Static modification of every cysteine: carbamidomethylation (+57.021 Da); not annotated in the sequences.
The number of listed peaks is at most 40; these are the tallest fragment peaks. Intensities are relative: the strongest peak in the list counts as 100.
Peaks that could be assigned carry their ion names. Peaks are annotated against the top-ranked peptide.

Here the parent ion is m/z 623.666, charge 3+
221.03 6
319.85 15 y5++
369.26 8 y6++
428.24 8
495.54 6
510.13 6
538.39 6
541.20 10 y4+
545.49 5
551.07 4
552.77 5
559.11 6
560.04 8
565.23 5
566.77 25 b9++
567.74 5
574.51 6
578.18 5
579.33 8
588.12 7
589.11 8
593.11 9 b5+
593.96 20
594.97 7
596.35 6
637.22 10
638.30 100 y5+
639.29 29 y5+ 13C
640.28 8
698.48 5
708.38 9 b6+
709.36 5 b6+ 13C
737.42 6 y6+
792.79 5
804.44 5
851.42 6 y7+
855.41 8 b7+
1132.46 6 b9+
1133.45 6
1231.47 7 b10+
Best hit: VR(+10)DVLDFYNVPIQDR(+10)
Conf.: very high
Alternative assignments: none close
PTMs: a heavy SILAC label on R2 and a heavy SILAC label on R15
Chemical formula: C71[13C]12H129N15[15N]8O25
Share of listed intensity explained: 58%
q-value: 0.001
Protein match: Large ribosomal subunit protein mL50 (MRPL50, Q8N5N7)
Observed mass: 1867.976 Da

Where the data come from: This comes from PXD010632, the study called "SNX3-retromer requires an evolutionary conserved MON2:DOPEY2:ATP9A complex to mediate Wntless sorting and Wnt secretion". Origin (species): Homo sapiens. The digestion used trypsin. Mass spectrometer LTQ Orbitrap Velos, fragmentation CID. Low-resolution MS/MS; allow 0.5 m/z on fragment masses.